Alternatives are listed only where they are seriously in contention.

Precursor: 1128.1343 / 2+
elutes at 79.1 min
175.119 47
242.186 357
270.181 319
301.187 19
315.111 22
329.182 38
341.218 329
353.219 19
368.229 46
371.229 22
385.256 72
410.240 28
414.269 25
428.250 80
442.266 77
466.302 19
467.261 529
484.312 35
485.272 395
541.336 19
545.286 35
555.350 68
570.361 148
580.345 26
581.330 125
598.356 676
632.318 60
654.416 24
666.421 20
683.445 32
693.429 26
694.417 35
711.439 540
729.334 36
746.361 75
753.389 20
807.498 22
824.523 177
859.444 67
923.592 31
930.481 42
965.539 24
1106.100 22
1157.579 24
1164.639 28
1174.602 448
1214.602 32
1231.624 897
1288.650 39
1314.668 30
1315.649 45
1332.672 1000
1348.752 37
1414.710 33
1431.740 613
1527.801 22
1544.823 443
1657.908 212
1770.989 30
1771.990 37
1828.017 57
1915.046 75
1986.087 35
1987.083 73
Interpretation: [Carbamidomethyl]-VLASGLLLVTGPFALNSC[Carbamidomethyl]PLR
Match probability: 60%
Peak assignments: 175.12 -> y1, 242.19 -> a2, 270.18 -> b2, 329.18 -> LASG internal, 341.22 -> b3, 368.23 -> y3-NH3, 371.23 -> SGLL internal, 385.26 -> y3, 410.24 -> b4-H2O, 428.25 -> b4, 467.26 -> b5-H2O, 485.27 -> b5, 545.29 -> y4, 570.36 -> a6, 580.35 -> b6-H2O, 598.36 -> b6, 632.32 -> y5, 683.45 -> a7, 693.43 -> b7-H2O, 711.44 -> b7, 729.33 -> y6-NH3, 746.36 -> y6, 824.52 -> b8, 859.44 -> y7, 923.59 -> b9, 930.48 -> y8, 1157.58 -> y10-NH3, 1174.60 -> y10, 1214.60 -> y11-NH3, 1231.62 -> y11, 1314.67 -> y12-H2O, 1315.65 -> y12-NH3, 1332.67 -> y12, 1414.71 -> y13-NH3, 1431.74 -> y13, 1527.80 -> y14-NH3, 1544.82 -> y14, 1657.91 -> y15, 1770.99 -> y16, 1771.99 -> y16 isotope, 1828.02 -> y17, 1915.05 -> y18, 1986.09 -> y19, 1987.08 -> y19 isotope

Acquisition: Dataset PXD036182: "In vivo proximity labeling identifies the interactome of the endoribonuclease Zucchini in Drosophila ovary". The sample was taken from Drosophila melanogaster. Recorded for this sample: material: ovary; genotype: transgenic Zucchini-TurboID; treatment: bait: Zucchini-TurboID; extract: streptavidin-enriched biotinylated peptides. The peptides come from proteins digested with trypsin. Note that the data were acquired on Orbitrap Eclipse with HCD fragmentation.